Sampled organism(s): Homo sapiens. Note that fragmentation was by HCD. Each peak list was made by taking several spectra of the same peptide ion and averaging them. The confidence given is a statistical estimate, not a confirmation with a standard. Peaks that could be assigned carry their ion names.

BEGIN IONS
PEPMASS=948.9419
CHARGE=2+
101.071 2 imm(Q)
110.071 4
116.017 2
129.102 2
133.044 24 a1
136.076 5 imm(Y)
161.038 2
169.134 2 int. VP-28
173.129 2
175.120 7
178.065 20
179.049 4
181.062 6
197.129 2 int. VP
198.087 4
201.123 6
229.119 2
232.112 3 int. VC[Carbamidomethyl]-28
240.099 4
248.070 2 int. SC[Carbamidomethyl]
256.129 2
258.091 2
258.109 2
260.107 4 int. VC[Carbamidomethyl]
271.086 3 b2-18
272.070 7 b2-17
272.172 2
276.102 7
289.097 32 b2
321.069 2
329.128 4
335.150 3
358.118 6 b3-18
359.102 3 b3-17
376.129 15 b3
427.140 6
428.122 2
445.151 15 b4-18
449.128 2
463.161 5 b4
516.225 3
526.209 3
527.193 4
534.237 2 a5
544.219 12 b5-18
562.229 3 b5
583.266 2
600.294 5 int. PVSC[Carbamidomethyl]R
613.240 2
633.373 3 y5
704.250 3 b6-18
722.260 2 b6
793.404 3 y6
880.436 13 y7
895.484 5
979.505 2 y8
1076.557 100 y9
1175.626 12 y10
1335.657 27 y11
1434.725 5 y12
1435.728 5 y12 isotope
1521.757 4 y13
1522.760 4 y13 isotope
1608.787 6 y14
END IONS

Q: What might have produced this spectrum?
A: C[Carbamidomethyl]QSSVC[Carbamidomethyl]VPVSC[Carbamidomethyl]RPVVY, 0.99

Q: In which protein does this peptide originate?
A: Keratin-associated protein 12-1 (KRTAP12-1, P59990), residues 50 to 65.